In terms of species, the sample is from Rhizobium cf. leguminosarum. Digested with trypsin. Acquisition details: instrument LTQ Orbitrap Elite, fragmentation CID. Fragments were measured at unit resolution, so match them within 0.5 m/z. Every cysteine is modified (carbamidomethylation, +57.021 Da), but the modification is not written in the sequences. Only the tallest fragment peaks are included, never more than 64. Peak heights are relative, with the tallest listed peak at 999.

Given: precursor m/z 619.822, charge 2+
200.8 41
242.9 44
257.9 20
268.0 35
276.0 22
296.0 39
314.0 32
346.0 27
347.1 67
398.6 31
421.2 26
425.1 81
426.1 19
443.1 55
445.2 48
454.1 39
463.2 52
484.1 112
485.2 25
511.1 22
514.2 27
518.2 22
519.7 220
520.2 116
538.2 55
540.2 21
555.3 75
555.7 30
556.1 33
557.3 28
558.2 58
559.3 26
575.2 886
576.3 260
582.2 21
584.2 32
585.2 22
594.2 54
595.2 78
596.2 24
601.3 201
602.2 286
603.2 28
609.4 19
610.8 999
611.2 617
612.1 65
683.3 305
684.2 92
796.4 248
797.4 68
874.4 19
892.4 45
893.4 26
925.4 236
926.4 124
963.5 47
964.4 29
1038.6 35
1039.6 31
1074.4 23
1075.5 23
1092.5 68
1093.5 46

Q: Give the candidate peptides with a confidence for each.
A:
1. EAIELAQHAEK (prob. 0.99)

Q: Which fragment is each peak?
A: 276.0: y2, 296.0: b3-H2O, 347.1: y3, 398.6: y7++, 425.1: b4-H2O, 443.1: b4, 463.2: y8++, 484.1: y4, 485.2: y4 13C, 519.7: y9++, 538.2: b5-H2O, 555.3: y10++, 594.2: y5-H2O, 595.2: y5-NH3, 596.2: y5-NH3 13C, 609.4: b6-H2O, 610.8: precursor-H2O++, 683.3: y6, 684.2: y6 13C, 796.4: y7, 797.4: y7 13C, 874.4: b8-H2O, 892.4: b8, 893.4: b8 13C, 925.4: y8, 926.4: y8 13C, 963.5: b9, 964.4: b9 13C, 1038.6: y9, 1074.4: b10-H2O

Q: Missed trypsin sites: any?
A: No site was missed.

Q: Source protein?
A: 4-hydroxy-tetrahydrodipicolinate synthase (dapA, A0A179BXP1, Rhizobium leguminosarum), residues 84 to 94; the same sequence is also encoded elsewhere (other genes: 1).